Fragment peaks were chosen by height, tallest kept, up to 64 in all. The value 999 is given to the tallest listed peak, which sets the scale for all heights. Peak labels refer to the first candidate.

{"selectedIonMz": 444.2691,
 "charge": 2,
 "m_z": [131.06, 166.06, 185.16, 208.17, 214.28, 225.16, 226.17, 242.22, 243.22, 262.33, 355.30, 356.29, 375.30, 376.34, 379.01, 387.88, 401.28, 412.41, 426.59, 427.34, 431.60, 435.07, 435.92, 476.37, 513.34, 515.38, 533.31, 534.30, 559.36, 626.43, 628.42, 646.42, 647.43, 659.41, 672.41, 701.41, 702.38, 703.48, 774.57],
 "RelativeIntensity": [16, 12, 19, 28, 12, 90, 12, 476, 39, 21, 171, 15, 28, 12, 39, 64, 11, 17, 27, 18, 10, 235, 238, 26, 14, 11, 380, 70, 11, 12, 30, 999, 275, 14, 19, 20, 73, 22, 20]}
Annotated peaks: 646.42: y6; 242.22: b2; 533.31: y5; 647.43: y6 isotope; 435.07: parent-H2O++; 355.30: b3; 225.16: b2-NH3; 534.30: y5 isotope; 387.88: y7++; 628.42: y6-H2O; 375.30: y3; 476.37: y4; 262.33: y2; 774.57: y7; 356.29: b3 isotope; 513.34: b5; 626.43: b6
Possible sequences: {"IQIGTISR": 0.99}
Elemental formula: C38H70N12O12 | Theoretical neutral mass: 886.5236 Da | Explained intensity: 81% | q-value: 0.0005

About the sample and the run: The study covers Bathymodiolus thermophilus and Bathymodiolus azoricus. Sample conditions: material: gill tissue. The protease here was trypsin. Expect fragment mass errors of up to 0.5 m/z.